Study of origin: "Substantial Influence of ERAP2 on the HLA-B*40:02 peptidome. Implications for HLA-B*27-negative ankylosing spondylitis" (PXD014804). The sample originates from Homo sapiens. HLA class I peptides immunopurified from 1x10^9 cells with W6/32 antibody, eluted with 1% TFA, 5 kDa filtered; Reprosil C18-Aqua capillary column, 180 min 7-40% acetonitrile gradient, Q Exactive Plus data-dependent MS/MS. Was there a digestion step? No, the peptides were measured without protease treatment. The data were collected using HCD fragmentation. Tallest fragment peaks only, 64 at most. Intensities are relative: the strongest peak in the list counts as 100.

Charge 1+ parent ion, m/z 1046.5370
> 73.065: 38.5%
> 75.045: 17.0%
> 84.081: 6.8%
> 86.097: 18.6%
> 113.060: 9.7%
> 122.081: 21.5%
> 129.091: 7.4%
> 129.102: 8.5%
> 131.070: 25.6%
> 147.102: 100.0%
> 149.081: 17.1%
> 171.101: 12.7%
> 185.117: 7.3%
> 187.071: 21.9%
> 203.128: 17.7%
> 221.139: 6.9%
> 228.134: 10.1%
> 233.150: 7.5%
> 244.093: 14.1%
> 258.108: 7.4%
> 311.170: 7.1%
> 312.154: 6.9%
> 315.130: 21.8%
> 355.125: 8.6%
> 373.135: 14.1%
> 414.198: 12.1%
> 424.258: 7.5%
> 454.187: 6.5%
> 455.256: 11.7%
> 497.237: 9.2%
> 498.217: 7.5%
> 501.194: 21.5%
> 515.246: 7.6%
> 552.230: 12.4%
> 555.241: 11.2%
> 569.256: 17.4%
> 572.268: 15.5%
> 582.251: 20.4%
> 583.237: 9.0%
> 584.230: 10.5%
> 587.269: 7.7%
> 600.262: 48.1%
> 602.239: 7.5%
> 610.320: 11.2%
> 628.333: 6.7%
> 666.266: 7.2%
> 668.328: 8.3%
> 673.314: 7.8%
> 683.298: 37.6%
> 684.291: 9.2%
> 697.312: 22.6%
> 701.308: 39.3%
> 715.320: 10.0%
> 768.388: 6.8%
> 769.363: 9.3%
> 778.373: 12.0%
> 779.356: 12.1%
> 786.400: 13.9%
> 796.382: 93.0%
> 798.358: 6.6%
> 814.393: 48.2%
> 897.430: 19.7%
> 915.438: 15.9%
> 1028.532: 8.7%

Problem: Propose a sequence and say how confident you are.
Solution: GEGEQVTITL
Match probability: 0.99

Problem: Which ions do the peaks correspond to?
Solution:
  86.097 imm L/I
  187.071 b2
  228.134 int. QV
  233.150 y2
  244.093 b3
  258.108 int. EQ
  315.130 int. GEQ
  373.135 b4
  414.198 int. GEQV
  501.194 b5
  572.268 a6
  582.251 b6-H2O
  583.237 b6-NH3
  600.262 b6
  673.314 a7
  683.298 b7-H2O
  701.308 b7
  786.400 a8
  796.382 b8-H2O
  814.393 b8
  897.430 b9-H2O
  915.438 b9
  1028.532 precursor-H2O

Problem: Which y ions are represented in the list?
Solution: y2.

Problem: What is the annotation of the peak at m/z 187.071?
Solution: The peak at m/z 187.071 is assigned to b2, which represents the first 2 residues (GE), charge 1+.